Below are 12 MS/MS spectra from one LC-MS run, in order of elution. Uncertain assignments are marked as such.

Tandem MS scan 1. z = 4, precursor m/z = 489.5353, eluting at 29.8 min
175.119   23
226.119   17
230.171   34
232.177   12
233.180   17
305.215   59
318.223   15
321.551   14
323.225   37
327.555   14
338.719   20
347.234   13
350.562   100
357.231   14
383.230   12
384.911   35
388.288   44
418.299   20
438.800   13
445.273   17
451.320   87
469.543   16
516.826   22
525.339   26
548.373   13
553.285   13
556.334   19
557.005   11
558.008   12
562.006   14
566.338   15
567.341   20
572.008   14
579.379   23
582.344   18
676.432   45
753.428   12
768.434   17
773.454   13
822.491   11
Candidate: [TMTpro]-RK[TMTpro]SS[Phospho]MPQK[TMTpro] via the M+1 peak - 0.40 or [TMTpro]-RK[TMTpro]S[Phospho]SMPQK[TMTpro] via the M+1 peak - 0.25 or other - 0.35
The site of the modification is ambiguous.
Labelled peaks (best match): 305.215 is cleaved tag | 327.555 is b3(3+) | 338.719 is y3(2+) | 438.800 is b2-17(2+) | 451.320 is y1 | 525.339 is b4-98(2+) | 579.379 is y2 | 676.432 is y3

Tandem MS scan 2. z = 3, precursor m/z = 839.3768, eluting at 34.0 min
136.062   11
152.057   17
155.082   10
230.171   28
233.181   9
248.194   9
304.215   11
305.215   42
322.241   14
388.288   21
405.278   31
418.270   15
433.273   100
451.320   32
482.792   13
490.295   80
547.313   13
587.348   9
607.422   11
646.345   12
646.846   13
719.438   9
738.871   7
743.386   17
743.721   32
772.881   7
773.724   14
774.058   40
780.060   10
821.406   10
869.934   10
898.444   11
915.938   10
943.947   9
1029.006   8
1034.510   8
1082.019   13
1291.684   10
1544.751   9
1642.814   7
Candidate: [TMTpro]-S[Phospho]NPET[Phospho]DDYRYFDPK[TMTpro] via the M+1 peak - 0.25 or other - 0.75
Labelled peaks: 305.215 is cleaved tag | 451.320 is y1 | 646.846 is y7(2+)

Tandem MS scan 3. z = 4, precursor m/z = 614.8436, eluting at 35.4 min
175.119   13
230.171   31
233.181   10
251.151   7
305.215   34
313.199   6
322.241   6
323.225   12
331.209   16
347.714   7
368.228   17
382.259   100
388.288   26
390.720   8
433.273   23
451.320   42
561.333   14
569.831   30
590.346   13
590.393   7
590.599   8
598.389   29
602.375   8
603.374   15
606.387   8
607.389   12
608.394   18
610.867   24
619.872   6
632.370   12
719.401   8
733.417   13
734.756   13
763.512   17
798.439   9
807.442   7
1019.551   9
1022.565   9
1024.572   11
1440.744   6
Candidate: [TMTpro]-QQASK[TMTpro]SPY[Phospho]N[Deamidated]GVRK[TMTpro] - 0.70 or other - 0.30
Labelled peaks: 305.215 is cleaved tag | 313.199 is int. GVR | 382.259 is y4(2+) | 433.273 is b1 | 451.320 is y1 | 561.333 is b2 | 590.346 is precursor-98(4+) | 590.393 is y2-17 | 590.599 is precursor-98(4+) iso1 | 610.867 is b6-18(2+) | 619.872 is b6(2+) | 632.370 is b3 | 719.401 is b4 | 763.512 is y4

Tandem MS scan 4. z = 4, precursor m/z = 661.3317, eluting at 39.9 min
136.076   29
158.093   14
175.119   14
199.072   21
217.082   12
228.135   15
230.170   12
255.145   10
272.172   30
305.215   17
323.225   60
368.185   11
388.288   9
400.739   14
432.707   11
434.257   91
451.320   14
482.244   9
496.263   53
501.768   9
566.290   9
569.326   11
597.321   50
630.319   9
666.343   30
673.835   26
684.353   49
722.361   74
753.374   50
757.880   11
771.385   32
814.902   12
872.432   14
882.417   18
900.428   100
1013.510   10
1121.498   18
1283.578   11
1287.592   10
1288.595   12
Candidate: [TMTpro]-QVY[Phospho]RAQQQQNLSGLSTLS[Phospho]R via the M+1 peak - 0.15 or [TMTpro]-QVY[Phospho]RAQQQQNLSGLS[Phospho]TLSR via the M+1 peak - 0.10 or [TMTpro]-QVY[Phospho]RAQQQQNLSGLST[Phospho]LSR via the M+1 peak - 0.05 or other - 0.70
The site of the modification is ambiguous.
Labelled peaks (best match): 136.076 is imm. Y | 158.093 is y1-17 | 175.119 is y1 | 305.215 is cleaved tag | 501.768 is b5(2+) | 757.880 is b9(2+) | 814.902 is b10(2+) | 882.417 is y8-18 | 900.428 is y8 | 1013.510 is y9

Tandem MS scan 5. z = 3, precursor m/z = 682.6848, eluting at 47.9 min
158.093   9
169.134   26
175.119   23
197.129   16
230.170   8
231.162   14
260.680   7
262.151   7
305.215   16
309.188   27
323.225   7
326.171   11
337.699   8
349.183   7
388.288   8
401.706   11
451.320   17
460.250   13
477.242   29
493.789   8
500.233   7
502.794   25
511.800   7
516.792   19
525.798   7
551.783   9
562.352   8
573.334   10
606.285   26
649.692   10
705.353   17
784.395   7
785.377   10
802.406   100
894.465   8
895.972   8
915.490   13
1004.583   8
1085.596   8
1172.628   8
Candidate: unidentified

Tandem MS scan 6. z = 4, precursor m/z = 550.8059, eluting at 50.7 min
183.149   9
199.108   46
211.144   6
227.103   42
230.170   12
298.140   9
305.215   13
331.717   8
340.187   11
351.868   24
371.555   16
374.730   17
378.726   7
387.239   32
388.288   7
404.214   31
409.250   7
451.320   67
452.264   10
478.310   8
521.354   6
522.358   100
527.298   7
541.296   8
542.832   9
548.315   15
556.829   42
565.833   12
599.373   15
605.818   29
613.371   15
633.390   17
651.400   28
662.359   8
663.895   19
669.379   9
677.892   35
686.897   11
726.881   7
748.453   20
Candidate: none found

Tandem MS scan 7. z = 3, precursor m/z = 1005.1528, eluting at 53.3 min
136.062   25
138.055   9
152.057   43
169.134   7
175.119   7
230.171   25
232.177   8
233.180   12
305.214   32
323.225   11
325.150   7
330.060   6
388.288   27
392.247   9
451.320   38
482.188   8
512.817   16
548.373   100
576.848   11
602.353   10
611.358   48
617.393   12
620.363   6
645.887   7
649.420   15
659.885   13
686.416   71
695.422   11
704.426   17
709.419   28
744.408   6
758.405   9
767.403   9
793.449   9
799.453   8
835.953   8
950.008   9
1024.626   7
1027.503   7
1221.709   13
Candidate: [TMTpro]-SK[TMTpro]AEQS[Phospho]PVSS[Phospho]DVEVSS[Phospho]PK[TMTpro] - 0.55 or [TMTpro]-SK[TMTpro]AEQS[Phospho]PVS[Phospho]SDVEVSS[Phospho]PK[TMTpro] - 0.30
The site of the modification is ambiguous.
Labelled peaks (best match): 305.214 is cleaved tag | 392.247 is b1 | 451.320 is y1 | 512.817 is b4(2+) | 548.373 is y2 | 576.848 is b5(2+) | 611.358 is b6-98(2+) | 617.393 is y3-98 | 659.885 is b7-98(2+) | 704.426 is y4-98 | 709.419 is b8-98(2+) | 758.405 is b8(2+) | 1024.626 is b4 | 1221.709 is b6-98

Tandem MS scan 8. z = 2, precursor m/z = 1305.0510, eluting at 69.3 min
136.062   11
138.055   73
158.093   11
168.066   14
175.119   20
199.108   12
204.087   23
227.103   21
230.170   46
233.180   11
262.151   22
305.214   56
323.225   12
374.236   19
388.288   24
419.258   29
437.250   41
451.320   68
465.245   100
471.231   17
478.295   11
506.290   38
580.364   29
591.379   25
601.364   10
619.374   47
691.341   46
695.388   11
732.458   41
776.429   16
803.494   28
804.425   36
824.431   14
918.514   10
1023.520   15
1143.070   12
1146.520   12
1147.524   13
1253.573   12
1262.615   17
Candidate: [TMTpro]-C[Carbamidomethyl]PEILS[Phospho]DESSS[Phospho]DEDEK[TMTpro] via the M+1 peak - 0.30 or [TMTpro]-C[Carbamidomethyl]PEILS[Phospho]DES[Phospho]SSDEDEK[TMTpro] via the M+1 peak - 0.25 or [TMTpro]-C[Carbamidomethyl]PEILS[Phospho]DESS[Phospho]SDEDEK[TMTpro] via the M+1 peak - 0.20 or other - 0.25
The site of the modification is ambiguous.
Labelled peaks (best match): 305.214 is cleaved tag | 437.250 is a1 | 451.320 is y1 | 465.245 is b1 | 580.364 is y2 | 691.341 is b3 | 695.388 is y3 | 776.429 is a4 | 804.425 is b4 | 824.431 is y4

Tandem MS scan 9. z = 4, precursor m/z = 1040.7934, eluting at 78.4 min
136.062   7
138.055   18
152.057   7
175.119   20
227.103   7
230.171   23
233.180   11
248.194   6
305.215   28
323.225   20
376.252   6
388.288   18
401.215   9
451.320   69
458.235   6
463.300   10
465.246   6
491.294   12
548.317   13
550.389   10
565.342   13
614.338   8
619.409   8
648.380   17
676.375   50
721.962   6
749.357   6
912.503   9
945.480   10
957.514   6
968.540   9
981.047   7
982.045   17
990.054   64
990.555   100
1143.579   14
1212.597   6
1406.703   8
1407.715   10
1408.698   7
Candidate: [TMTpro]-WGQPPSPT[Phospho]PVPRPPDADPNTPSPK[TMTpro]PLEGRPER via the M+2 peak - 0.70 or [TMTpro]-WGQPPSPTPVPRPPDADPNTPS[Phospho]PK[TMTpro]PLEGRPER via the M+2 peak - 0.10 or [TMTpro]-WGQPPS[Phospho]PTPVPRPPDADPNTPSPK[TMTpro]PLEGRPER via the M+2 peak - 0.05 or other - 0.15
The site of the modification is ambiguous.
Labelled peaks (best match): 175.119 is y1 | 305.215 is cleaved tag | 401.215 is y3 | 463.300 is a1 | 491.294 is b1 | 548.317 is b2 | 614.338 is y5 | 648.380 is a3 | 676.375 is b3 | 957.514 is b6 | 981.047 is y15-18(2+) | 990.054 is y15(2+) | 990.555 is y15(2+) iso1

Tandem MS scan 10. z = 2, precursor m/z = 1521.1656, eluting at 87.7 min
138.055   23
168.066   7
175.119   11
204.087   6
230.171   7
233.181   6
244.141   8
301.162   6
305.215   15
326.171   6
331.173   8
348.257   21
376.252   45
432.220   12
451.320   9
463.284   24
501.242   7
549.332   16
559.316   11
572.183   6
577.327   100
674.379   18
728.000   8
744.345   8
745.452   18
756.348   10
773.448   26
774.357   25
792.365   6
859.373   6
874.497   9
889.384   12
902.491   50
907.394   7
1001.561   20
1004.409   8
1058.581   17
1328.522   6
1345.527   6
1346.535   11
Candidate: [TMTpro]-ASNPVEVGIQVT[Phospho]PEDDDC[Carbamidomethyl]LSTSS[Phospho]R via the M+1 peak - 0.80 or [TMTpro]-ASNPVEVGIQVT[Phospho]PEDDDC[Carbamidomethyl]LSTS[Phospho]SR via the M+1 peak - 0.15
The site of the modification is ambiguous.
Labelled peaks (best match): 175.119 is y1 | 244.141 is y2-98 | 305.215 is cleaved tag | 326.171 is int. PVE | 331.173 is y3-98 | 348.257 is a1 | 376.252 is b1 | 432.220 is y4-98 | 463.284 is b2 | 549.332 is a3 | 559.316 is b3-18 | 572.183 is int. PEDDD | 577.327 is b3 | 674.379 is b4 | 745.452 is a5 | 773.448 is b5 | 792.365 is y7-98 | 874.497 is a6 | 902.491 is b6 | 907.394 is y8-98 | 1001.561 is b7 | 1058.581 is b8

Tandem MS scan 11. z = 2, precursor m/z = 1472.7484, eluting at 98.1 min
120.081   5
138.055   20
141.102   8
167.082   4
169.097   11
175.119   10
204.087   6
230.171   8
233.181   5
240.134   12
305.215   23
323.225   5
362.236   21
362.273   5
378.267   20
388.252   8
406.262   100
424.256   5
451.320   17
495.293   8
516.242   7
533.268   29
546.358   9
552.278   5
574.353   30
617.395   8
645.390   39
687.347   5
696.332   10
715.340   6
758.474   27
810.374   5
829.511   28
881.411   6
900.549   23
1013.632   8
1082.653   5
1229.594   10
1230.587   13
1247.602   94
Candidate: [TMTpro]-TPAALAALSLTGSGT[Phospho]PPTAANYPSSSR via the M+1 peak - 0.40 or [TMTpro]-TPAALAALS[Phospho]LTGSGTPPTAANYPSSSR via the M+1 peak - 0.40 or [TMTpro]-TPAALAALSLT[Phospho]GSGTPPTAANYPSSSR via the M+1 peak - 0.10 or [TMTpro]-TPAALAALSLTGS[Phospho]GTPPTAANYPSSSR via the M+1 peak - 0.10
The site of the modification is ambiguous.
Labelled peaks (best match): 141.102 is int. PA-28 | 169.097 is int. PA | 175.119 is y1 | 240.134 is int. PAA | 305.215 is cleaved tag | 378.267 is a1 | 406.262 is b1 | 424.256 is int. PAALA | 495.293 is int. PAALAA | 516.242 is y5-17 | 533.268 is y5 | 546.358 is a3 | 552.278 is int. PPTAAN | 574.353 is b3 | 617.395 is a4 | 645.390 is b4 | 696.332 is y6 | 758.474 is b5 | 810.374 is y7 | 829.511 is b6 | 881.411 is y8 | 900.549 is b7 | 1013.632 is b8 | 1082.653 is b9-18 | 1229.594 is y12-18 | 1230.587 is y12-17 | 1247.602 is y12

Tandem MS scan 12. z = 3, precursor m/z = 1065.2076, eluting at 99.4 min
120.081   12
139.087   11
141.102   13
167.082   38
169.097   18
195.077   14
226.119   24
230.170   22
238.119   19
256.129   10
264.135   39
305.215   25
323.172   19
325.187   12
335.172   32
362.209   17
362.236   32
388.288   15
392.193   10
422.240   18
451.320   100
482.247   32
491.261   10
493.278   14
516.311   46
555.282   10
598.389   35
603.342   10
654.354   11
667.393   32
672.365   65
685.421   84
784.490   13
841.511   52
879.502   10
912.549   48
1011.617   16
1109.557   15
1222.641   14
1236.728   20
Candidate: [TMTpro]-GPGSS[Phospho]PETAGIPASVS[Phospho]PPQVAGVSFK[TMTpro] via the M+1 peak - 0.50 or [TMTpro]-GPGSS[Phospho]PET[Phospho]AGIPASVSPPQVAGVSFK[TMTpro] via the M+1 peak - 0.25 or [TMTpro]-GPGSS[Phospho]PETAGIPAS[Phospho]VSPPQVAGVSFK[TMTpro] via the M+1 peak - 0.15
The site of the modification is ambiguous.
Labelled peaks (best match): 120.081 is imm. F | 141.102 is int. PA-28 | 169.097 is int. PA | 226.119 is int. PQ | 238.119 is int. PAS-18 | 256.129 is int. PAS | 305.215 is cleaved tag | 323.172 is int. PPQ | 325.187 is int. PQV | 362.236 is b1 | 422.240 is int. PPQV | 451.320 is y1 | 493.278 is int. PPQVA | 516.311 is b3 | 598.389 is y2 | 603.342 is b4 | 667.393 is y10(2+) | 672.365 is b5-98 | 685.421 is y3 | 784.490 is y4 | 841.511 is y5 | 912.549 is y6 | 1011.617 is y7 | 1236.728 is y9

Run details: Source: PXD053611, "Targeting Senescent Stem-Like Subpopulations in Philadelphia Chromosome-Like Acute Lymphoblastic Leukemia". The biological material was derived from Mus musculus. Proteolysis was carried out with trypsin. Setup: Q Exactive HF, HCD.